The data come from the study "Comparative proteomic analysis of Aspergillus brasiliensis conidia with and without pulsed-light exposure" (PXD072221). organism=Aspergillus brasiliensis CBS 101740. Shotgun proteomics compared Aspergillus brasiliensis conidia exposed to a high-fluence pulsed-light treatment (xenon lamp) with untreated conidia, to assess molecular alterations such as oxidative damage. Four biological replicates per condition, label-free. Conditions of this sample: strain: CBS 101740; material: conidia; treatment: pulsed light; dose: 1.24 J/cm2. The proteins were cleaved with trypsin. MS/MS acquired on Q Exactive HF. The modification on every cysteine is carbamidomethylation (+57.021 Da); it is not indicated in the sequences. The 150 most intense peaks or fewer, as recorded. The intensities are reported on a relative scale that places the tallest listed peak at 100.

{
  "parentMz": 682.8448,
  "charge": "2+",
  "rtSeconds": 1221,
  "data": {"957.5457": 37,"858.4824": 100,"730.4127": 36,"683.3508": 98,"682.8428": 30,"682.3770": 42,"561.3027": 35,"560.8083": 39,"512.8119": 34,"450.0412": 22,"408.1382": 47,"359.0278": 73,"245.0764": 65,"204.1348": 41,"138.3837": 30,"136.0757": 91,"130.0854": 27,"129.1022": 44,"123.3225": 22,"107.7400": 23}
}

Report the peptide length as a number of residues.
Length: 11 residues.

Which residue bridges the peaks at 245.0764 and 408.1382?
The spacing comes out at 163.0618. That corresponds to tyrosine (Y), residue mass 163.0633.

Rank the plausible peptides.
EDYVQLRQEGK, probability 99%

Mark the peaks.
  204.1348 y2+
  730.4127 y6+
  858.4824 y7+
  957.5457 y8+
  560.8083 y9++
  245.0764 b2+
  408.1382 b3+
  129.1022 y1-H2O+
  130.0854 y1-NH3+
  682.8428 prec++
  136.0757 Imm-Y

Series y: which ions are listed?
y2, y6, y7, y8 and y9.